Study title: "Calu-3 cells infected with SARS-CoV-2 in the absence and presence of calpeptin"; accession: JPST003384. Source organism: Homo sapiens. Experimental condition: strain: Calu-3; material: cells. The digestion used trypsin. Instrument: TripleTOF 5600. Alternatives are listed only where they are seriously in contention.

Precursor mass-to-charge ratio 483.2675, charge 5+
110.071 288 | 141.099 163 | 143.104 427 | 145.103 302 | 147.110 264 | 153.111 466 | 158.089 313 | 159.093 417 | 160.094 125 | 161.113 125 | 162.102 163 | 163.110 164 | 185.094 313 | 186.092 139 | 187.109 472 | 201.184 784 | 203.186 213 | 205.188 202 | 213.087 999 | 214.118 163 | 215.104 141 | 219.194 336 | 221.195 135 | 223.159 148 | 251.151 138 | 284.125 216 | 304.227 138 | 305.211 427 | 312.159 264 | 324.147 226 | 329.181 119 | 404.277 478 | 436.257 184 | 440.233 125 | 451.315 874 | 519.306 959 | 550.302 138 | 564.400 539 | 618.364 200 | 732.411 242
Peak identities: imm H = 110.071, imm W = 159.093, tag ion = 305.211, b1 = 404.277, y1 = 451.315, b2 = 519.306, y6++ = 550.302, y2 = 564.400, b3 = 618.364, b4 = 732.411
Potential peptides:
* [iTRAQ8plex]-VDVNAPDVQAPDWHLK[iTRAQ8plex]: probable
Modified residues: an iTRAQ 8-plex tag on the N-terminus and an iTRAQ 8-plex tag on K16
Molecular formula: C95[13C]14H170N28[15N]2O31
Precursor error: -2.0 ppm
Matched intensity: 36%
From protein: Neuroblast differentiation-associated protein AHNAK (AHNAK, Q09666)
Protein positions: 2494-2509